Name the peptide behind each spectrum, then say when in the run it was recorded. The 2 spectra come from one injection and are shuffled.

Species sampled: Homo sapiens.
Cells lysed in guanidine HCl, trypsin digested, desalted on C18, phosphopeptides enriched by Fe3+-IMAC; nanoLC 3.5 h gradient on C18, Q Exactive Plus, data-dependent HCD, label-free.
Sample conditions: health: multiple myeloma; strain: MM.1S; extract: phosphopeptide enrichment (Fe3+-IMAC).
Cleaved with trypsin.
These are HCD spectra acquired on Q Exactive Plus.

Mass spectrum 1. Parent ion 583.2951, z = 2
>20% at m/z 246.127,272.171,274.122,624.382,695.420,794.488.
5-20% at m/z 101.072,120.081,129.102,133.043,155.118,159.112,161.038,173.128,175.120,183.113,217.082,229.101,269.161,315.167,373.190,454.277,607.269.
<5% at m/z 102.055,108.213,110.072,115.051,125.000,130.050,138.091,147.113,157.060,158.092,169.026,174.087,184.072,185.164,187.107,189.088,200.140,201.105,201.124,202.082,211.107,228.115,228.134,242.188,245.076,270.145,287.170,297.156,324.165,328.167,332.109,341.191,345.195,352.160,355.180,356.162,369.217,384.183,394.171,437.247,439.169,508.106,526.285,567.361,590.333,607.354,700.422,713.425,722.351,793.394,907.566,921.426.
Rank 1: C(cam)LVAGLLS(ph)PR
Reliability: confident, 99%
Fragment assignments: 133.043 (a1), 158.092 (y1-17), 175.120 (y1), 228.134 (int. VAG), 246.127 (a2), 272.171 (y2), 274.122 (b2), 324.165 (y5-18^2), 341.191 (y3-98), 345.195 (a3), 355.180 (b3-18), 373.190 (b3), 394.171 (int. LLS(ph)), 439.169 (y3), 454.277 (y4-98), 567.361 (y5-98), 624.382 (y6-98), 695.420 (y7-98), 722.351 (y6), 793.394 (y7), 794.488 (y8-98), 907.566 (y9-98)
RT: 186.9 min

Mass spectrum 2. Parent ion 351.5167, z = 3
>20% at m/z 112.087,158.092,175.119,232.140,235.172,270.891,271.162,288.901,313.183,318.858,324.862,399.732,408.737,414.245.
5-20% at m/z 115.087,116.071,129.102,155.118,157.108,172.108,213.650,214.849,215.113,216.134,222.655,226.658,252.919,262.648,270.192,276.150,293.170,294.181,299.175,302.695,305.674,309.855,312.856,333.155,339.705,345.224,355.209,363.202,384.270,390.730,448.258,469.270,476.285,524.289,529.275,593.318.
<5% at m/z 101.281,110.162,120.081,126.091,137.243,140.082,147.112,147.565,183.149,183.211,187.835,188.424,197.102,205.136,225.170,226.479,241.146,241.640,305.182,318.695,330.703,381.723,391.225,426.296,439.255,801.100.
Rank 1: RLRDS(ph)LGR
Reliability: confident, 99%
Fragment assignments: 112.087 (immonium R-17), 157.108 (y1-18), 158.092 (y1-17), 175.119 (y1), 205.136 (b3-17^2), 213.650 (b3^2), 215.113 (y2-17), 232.140 (y2), 262.648 (b4-17^2), 270.192 (b2), 271.162 (b4^2), 305.674 (b5-98^2), 318.858 (prec-98^3), 345.224 (y3), 390.730 (b7-98^2), 399.732 (y7-98^2), 414.245 (y4-98), 426.296 (b3), 524.289 (b4-17), 529.275 (y5-98)
RT: 35.2 min